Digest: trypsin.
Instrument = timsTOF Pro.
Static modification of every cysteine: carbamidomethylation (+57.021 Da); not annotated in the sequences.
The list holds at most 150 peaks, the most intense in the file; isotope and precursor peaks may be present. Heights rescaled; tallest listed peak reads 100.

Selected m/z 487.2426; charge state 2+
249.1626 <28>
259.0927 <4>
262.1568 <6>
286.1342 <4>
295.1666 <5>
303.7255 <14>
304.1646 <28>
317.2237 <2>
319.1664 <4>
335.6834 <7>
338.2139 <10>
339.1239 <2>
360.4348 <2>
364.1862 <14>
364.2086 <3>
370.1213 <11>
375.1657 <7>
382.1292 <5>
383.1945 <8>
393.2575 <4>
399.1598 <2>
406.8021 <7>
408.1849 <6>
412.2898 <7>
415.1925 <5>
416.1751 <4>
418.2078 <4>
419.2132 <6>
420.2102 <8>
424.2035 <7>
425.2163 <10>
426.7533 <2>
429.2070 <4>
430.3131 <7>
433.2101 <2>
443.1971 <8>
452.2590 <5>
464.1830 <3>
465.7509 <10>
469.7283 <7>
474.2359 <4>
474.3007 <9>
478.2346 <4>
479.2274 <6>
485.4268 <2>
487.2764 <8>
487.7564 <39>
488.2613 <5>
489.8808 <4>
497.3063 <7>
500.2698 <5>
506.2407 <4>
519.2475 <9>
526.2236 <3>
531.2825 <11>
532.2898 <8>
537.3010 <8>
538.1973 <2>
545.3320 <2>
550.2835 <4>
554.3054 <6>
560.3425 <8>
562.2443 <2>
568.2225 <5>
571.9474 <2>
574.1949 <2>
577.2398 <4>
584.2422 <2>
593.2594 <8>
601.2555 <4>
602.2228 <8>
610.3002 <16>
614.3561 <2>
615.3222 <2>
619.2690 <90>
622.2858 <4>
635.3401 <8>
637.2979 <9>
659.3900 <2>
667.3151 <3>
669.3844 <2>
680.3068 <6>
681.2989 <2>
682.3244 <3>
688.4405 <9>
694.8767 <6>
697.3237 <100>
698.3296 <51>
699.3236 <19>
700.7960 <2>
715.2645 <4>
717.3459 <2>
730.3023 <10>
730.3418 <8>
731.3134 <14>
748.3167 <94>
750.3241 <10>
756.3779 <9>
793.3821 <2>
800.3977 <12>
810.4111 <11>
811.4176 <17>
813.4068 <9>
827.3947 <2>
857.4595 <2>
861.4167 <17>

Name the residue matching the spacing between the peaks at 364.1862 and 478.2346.
Taking the difference yields 114.0484, in agreement with asparagine (N), residue mass 114.0429.

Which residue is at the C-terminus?
R, arginine.

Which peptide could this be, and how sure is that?
YLSNAYSR (98%)

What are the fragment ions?
y2 = 262.1568, y3 = 425.2163, y5 = 610.3002, y6 = 697.3237, y7 = 810.4111, b3 = 364.1862, b4 = 478.2346, y3-NH3 = 408.1849, y4-NH3 = 479.2274, y5-NH3 = 593.2594, y6-NH3 = 680.3068, y7-NH3 = 793.3821, a2 = 249.1626, y6 iso1 = 698.3296

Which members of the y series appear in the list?
y2, y3, y5, y6 and y7.

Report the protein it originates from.
Chloride intracellular channel protein (JEQ12_010091, A0A6P3E1Y6), residues 220 to 227.

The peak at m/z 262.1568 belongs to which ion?
Ion y2 is the peak at m/z 262.1568: the last 2 residues (SR), charge 1+.

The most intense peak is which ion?
m/z: 697.3237 | Ion: y6 | Description: the last 6 residues (SNAYSR), charge 1+